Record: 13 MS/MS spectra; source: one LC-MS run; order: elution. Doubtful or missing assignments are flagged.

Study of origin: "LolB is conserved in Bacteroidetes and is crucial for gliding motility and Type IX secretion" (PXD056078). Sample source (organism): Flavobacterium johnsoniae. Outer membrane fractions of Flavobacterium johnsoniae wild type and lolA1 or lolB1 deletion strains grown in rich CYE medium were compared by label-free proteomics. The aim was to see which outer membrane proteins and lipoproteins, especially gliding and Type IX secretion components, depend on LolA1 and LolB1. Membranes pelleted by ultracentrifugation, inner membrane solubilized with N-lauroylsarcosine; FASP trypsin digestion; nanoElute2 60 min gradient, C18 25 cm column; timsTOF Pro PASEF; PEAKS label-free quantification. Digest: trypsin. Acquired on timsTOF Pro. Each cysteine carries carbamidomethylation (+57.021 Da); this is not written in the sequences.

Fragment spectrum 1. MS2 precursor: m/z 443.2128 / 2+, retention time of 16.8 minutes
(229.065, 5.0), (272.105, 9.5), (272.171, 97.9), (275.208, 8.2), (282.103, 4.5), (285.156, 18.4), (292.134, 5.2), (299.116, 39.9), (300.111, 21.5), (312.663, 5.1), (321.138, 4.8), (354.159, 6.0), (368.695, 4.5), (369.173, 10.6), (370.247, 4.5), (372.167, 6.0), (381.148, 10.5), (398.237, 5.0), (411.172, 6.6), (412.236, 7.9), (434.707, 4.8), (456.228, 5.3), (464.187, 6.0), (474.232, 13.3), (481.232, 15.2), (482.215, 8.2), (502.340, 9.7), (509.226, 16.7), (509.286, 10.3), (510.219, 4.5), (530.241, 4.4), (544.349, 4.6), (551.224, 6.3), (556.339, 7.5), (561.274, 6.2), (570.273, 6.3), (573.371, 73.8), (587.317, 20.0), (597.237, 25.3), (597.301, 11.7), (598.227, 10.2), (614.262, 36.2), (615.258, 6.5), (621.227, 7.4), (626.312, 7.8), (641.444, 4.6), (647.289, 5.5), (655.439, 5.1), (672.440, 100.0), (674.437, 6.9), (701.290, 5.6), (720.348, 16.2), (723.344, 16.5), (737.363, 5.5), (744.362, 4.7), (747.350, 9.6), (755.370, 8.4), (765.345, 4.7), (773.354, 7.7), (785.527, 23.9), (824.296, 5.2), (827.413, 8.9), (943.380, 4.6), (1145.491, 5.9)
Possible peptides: unidentified
Measured neutral mass: 884.411 Da

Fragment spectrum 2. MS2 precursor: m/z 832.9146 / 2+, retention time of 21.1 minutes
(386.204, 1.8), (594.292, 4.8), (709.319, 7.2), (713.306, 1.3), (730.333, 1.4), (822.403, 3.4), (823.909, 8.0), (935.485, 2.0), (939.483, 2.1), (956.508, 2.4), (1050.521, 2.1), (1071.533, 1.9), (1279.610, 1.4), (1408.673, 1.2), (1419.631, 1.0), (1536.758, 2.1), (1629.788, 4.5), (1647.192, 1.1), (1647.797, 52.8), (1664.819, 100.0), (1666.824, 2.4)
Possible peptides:
1. QKETQDLLN(deam)SCTVK (prob. 0.99)
Formula: C68H117N19O27S
Intensity explained: 70%
Measured neutral mass: 1663.815 Da
Identified fragments:
- 1664.819: precursor
- 823.909: precursor-18^2+
- 709.319: y6
- 594.292: y5
- 822.403: y7
- 956.508: b8
- 1536.758: y13
- 1050.521: y9
- 939.483: b8-17
- 935.485: y8
- 1071.533: b9
- 386.204: b3
- 730.333: b6
- 1279.610: y11
- 713.306: b6-17
- 1408.673: y12
- 1419.631: b12

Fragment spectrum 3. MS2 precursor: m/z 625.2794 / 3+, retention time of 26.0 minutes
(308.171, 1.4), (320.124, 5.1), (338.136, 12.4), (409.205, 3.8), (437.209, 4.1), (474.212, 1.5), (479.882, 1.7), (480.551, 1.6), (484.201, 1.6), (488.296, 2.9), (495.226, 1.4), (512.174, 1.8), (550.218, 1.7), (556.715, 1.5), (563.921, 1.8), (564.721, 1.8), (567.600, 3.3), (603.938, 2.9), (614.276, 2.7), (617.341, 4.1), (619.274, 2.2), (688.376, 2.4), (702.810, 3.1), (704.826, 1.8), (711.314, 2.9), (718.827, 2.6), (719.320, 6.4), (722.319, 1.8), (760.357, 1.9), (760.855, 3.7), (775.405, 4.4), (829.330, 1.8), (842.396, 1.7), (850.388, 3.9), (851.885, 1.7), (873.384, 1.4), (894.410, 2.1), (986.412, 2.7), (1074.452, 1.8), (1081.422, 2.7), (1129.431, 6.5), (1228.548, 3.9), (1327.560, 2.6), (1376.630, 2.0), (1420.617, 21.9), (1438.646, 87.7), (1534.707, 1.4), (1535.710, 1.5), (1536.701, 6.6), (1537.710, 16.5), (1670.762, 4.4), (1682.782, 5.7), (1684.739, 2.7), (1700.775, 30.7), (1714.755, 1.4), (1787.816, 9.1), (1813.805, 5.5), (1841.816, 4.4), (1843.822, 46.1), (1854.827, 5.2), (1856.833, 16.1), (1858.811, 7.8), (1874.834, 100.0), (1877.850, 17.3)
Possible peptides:
1. SSYVPLVANDSAENKAR + an iron(III) ion in place of three protons (+52.911 Da) (site open) (prob. 0.90)
Measured neutral mass: 1872.816 Da
Identified fragments:
- 1420.617: y13-17
- 338.136: b3
- 1536.701: y14
- 719.320: y13^2+
- 320.124: b3-18
- 775.405: y7
- 437.209: b4
- 617.341: y5
- 850.388: y15^2+
- 488.296: y4
- 1081.422: b10-18
- 688.376: y6
- 619.274: precursor-18^3+
- 564.721: y10^2+

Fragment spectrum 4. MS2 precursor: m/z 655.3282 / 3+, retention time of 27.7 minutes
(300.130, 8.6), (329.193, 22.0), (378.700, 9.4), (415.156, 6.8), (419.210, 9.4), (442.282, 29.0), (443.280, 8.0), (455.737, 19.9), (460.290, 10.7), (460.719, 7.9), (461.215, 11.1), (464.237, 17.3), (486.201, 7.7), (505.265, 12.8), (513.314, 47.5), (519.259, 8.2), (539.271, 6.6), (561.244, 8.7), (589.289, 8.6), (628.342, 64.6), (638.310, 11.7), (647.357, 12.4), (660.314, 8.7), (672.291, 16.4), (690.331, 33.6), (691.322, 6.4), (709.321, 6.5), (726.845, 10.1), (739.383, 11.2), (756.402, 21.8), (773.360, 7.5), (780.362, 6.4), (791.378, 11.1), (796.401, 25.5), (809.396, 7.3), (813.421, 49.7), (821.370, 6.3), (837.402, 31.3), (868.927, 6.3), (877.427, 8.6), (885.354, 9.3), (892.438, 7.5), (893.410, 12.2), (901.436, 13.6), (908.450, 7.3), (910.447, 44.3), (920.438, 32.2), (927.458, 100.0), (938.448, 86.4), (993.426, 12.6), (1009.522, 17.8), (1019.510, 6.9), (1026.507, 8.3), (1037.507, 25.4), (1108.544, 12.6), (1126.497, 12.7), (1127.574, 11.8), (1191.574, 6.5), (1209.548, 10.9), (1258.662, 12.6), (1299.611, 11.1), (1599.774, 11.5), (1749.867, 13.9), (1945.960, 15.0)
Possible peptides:
1. TKETTEFTVNGQDALAT(-h2o)R (prob. 0.85)
Formula: C83H134N24O31
Intensity explained: 69%
Measured neutral mass: 1962.963 Da
Identified fragments:
- 927.458: y9
- 938.448: b8
- 628.342: y6
- 813.421: y8
- 513.314: y5
- 910.447: y9-17
- 690.331: b6
- 920.438: b8-18
- 837.402: b7
- 442.282: y4
- 796.401: y8-17
- 1037.507: b9
- 329.193: y3
- 756.402: y7
- 1009.522: y10-17
- 464.237: y9^2+
- 505.265: y10-17^2+
- 1127.574: y11
- 739.383: y7-17
- 461.215: b8-17^2+
- 419.210: b7^2+
- 378.700: y7^2+
- 660.314: b12-17^2+
- 300.130: internal NGQ
- 519.259: b9^2+
- 460.719: b8-18^2+
- 809.396: b15-18^2+
- 1019.510: b9-18
- 415.156: internal NGQD
- 1191.574: b11-17

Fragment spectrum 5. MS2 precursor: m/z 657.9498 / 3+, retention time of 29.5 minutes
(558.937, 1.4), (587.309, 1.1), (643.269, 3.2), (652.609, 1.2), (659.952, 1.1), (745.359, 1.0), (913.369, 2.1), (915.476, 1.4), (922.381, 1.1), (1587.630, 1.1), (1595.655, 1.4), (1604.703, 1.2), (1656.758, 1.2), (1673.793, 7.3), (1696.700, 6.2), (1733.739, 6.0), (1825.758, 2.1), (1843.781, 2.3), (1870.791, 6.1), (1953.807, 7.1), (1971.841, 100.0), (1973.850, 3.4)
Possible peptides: unidentified
Measured neutral mass: 1970.828 Da

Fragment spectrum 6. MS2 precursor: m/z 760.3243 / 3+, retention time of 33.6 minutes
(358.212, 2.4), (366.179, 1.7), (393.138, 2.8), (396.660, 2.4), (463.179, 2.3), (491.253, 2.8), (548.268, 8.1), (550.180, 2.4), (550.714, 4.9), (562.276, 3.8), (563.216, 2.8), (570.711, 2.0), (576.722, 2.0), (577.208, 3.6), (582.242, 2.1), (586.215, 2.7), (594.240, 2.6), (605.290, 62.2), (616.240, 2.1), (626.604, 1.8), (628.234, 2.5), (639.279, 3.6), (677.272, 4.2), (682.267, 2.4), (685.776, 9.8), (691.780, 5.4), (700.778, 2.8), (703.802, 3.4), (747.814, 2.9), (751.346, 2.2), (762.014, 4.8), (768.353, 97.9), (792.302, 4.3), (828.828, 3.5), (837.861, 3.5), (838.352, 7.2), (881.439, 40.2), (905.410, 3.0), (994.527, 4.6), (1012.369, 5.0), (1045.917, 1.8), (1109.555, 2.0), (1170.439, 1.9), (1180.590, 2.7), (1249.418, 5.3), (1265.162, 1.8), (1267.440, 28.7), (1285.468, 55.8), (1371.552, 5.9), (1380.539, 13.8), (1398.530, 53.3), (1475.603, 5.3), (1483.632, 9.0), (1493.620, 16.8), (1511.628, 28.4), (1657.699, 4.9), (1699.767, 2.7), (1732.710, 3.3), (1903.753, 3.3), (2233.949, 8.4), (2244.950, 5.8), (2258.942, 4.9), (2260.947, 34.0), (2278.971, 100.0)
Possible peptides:
1. LDHSEGSFDSADLIYGGDTQK + an aluminium ion in place of three protons (+23.958 Da) (site open) (prob. 0.90)
Measured neutral mass: 2277.951 Da
Identified fragments:
- 2278.971: precursor
- 768.353: y7
- 605.290: y6
- 1285.468: b12
- 1398.530: b13
- 881.439: y8
- 1267.440: b12-18
- 1511.628: b14
- 1493.620: b14-18
- 1380.539: b13-18
- 1483.632: a14
- 548.268: y5
- 1012.369: b9
- 994.527: y9
- 639.279: b6
- 828.828: b15-18^2+
- 837.861: b15^2+
- 703.802: y13^2+
- 1903.753: b18
- 491.253: y4
- 1180.590: y11
- 358.212: y3-18
- 582.242: b5
- 1109.555: y10
- 576.722: b11-18^2+
- 1170.439: b11
- 366.179: b3

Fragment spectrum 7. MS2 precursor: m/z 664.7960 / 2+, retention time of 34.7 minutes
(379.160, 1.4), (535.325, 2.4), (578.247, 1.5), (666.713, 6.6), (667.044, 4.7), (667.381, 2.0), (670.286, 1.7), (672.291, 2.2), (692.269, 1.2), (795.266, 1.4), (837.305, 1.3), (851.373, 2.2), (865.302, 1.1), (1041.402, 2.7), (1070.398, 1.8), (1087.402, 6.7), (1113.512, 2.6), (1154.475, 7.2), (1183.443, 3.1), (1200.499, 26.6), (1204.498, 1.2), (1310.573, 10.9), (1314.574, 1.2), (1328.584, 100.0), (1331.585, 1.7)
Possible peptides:
1. SQYVYDAGFIK plus a calcium ion in place of two protons (+37.947 Da), site not determined (prob. 0.40)
Measured neutral mass: 1327.577 Da
Identified fragments:
- 1328.584: precursor
- 1113.512: y9
- 535.325: y5
- 851.373: y7
- 670.286: y6-18
- 379.160: b3
- 837.305: a7
- 865.302: b7

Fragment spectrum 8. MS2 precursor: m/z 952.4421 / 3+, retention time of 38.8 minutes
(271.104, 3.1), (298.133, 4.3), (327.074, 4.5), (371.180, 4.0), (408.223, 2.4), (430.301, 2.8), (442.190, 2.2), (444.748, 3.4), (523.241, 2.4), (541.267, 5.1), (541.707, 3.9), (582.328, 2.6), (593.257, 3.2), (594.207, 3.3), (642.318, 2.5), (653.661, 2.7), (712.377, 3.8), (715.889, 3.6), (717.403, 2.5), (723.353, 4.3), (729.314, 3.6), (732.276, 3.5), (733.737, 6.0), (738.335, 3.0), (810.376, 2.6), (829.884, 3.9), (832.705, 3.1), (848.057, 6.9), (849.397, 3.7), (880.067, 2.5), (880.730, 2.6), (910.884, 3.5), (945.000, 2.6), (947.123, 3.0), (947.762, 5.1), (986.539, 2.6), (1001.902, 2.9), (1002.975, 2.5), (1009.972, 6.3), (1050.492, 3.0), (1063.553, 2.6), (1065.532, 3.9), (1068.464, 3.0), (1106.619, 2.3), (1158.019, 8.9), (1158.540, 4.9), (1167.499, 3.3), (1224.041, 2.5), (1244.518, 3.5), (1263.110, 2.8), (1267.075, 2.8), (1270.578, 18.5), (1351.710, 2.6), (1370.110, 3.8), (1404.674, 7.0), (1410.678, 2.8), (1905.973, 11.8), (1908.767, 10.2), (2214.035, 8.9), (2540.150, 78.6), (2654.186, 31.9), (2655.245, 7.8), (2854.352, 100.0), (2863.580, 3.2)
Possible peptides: none found
Measured neutral mass: 2854.304 Da

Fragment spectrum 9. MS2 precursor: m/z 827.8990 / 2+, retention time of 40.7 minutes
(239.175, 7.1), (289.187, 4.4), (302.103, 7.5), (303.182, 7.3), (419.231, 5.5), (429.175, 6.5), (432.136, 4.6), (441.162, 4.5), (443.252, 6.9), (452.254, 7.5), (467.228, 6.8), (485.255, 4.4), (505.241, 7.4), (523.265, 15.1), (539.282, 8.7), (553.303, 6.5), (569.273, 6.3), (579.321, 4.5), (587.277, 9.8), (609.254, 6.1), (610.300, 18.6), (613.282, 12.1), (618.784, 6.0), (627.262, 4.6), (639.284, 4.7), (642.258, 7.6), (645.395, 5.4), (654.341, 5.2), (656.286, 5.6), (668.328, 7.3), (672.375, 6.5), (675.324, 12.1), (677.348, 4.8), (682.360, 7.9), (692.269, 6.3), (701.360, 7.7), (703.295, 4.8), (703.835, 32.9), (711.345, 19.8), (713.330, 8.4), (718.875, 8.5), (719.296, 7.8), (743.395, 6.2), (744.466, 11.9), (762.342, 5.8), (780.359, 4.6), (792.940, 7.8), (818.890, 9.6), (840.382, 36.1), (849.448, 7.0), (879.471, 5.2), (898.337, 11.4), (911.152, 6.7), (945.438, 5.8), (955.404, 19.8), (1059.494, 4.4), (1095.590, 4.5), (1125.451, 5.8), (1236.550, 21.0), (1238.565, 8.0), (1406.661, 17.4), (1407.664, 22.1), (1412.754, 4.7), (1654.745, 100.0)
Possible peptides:
1. TFGIN(-nh3)ALDETSGYQR (prob. 0.40)
Measured neutral mass: 1653.783 Da
Identified fragments:
- 840.382: y7
- 703.835: y13^2+
- 1407.664: y13 13C
- 1236.550: y11
- 955.404: y8
- 711.345: y6
- 610.300: y5
- 1406.661: y13
- 523.265: y4
- 675.324: y12^2+
- 587.277: b6
- 818.890: precursor-18^2+
- 682.360: b7-18
- 303.182: y2
- 569.273: b6-18
- 618.784: y11^2+
- 419.231: b4

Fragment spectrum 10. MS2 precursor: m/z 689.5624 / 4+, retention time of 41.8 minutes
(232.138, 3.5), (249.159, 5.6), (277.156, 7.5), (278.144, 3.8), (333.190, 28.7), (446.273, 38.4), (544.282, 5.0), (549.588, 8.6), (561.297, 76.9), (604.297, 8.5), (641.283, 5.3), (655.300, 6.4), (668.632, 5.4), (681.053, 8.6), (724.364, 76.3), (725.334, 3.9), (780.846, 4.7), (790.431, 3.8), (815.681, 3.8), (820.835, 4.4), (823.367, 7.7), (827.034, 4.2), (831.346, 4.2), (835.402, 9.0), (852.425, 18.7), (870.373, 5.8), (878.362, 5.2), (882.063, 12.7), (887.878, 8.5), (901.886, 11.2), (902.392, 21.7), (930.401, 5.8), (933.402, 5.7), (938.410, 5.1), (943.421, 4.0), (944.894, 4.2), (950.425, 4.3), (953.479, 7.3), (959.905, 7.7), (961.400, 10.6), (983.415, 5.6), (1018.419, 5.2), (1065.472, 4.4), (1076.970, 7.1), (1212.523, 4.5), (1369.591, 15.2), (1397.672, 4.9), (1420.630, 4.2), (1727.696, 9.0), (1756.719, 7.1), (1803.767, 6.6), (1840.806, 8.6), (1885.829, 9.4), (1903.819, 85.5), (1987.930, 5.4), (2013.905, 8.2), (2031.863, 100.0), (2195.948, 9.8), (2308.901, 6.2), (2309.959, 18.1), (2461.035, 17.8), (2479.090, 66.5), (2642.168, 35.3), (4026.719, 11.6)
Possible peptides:
1. LYAQQWTEVQYPQETQYDLTGR plus a calcium ion in place of two protons (+37.947 Da), site not determined (prob. 0.90)
Measured neutral mass: 2754.220 Da
Identified fragments:
- 2031.863: b16
- 1903.819: b15
- 561.297: y5
- 724.364: y6
- 2479.090: y20
- 446.273: y4
- 2642.168: y21
- 333.190: y3
- 852.425: y7
- 2309.959: b18
- 2461.035: y20-18
- 1885.829: b15-18
- 835.402: y7-17
- 604.297: b5
- 2013.905: b16-18
- 277.156: b2
- 953.479: y8
- 249.159: a2
- 983.415: y16^2+
- 544.282: y5-17
- 1065.472: y9-17
- 232.138: y2

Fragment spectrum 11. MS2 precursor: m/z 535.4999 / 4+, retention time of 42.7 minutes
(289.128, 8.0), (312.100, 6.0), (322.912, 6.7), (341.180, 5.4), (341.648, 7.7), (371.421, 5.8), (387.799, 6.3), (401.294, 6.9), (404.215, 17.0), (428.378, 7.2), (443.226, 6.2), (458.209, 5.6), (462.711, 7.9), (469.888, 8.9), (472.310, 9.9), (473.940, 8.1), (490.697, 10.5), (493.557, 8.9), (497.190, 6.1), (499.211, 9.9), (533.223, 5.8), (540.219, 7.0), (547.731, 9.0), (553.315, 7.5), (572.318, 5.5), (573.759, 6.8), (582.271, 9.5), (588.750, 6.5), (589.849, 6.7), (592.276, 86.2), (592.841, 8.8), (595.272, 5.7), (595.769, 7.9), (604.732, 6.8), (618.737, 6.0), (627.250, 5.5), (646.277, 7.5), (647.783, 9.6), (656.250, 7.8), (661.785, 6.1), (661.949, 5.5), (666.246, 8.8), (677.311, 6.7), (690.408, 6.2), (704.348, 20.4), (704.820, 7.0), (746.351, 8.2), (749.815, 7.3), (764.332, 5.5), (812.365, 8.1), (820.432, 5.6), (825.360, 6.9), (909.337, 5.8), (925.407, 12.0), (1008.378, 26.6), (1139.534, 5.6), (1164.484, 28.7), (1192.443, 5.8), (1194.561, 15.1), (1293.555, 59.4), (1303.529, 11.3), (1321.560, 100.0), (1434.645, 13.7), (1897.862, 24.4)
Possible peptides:
1. IETGVANTGDPVEIIGMGAEK plus a calcium ion in place of two protons (+37.947 Da), site not determined (prob. 0.40)
Measured neutral mass: 2137.970 Da
Identified fragments:
- 1321.560: b13
- 592.276: y6
- 404.215: y4
- 1434.645: b14
- 677.311: y13^2+

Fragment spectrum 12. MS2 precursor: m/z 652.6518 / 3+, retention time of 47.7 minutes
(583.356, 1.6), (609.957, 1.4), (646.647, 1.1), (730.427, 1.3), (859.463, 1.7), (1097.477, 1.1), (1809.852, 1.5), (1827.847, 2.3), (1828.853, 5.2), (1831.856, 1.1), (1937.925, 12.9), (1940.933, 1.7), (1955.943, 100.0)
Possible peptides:
1. RALELFELIDENEAAGK + a calcium ion in place of two protons (+37.947 Da) (site open) (prob. 0.40)
Measured neutral mass: 1954.934 Da
Identified fragments:
- 1955.943: precursor
- 859.463: b7
- 583.356: b5
- 1809.852: b16
- 730.427: b6
- 1097.477: y10
- 646.647: precursor-18^3+

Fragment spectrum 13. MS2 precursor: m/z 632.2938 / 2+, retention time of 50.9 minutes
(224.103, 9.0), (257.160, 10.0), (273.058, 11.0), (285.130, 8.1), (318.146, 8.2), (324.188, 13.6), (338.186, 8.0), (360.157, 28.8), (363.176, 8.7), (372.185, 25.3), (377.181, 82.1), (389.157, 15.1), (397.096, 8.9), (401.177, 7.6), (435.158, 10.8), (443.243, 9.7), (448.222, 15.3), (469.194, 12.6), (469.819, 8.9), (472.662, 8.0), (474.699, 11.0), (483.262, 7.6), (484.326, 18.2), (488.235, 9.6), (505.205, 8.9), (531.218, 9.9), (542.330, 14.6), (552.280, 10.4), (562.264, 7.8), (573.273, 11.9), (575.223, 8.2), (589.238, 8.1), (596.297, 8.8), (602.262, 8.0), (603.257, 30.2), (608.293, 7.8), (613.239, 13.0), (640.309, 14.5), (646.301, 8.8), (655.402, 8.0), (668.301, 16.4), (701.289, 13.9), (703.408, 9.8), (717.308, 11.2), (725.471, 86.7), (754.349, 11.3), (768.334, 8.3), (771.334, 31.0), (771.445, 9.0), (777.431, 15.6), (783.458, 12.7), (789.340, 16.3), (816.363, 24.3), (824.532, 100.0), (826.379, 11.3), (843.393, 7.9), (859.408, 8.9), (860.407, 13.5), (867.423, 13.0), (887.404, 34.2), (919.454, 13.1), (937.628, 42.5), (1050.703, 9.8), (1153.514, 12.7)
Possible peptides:
1. VW(ox)WDVNAPNF (prob. 0.35)
2. VWW(ox)DVNAPNF (prob. 0.35)
These differ only in where the modification sits.
Measured neutral mass: 1262.573 Da
Identified fragments (best match):
- 377.181: y3
- 887.404: b7
- 603.257: b4
- 360.157: y3-17
- 816.363: b6
- 448.222: y4
- 488.235: b3
- 859.408: a7
- 562.264: y5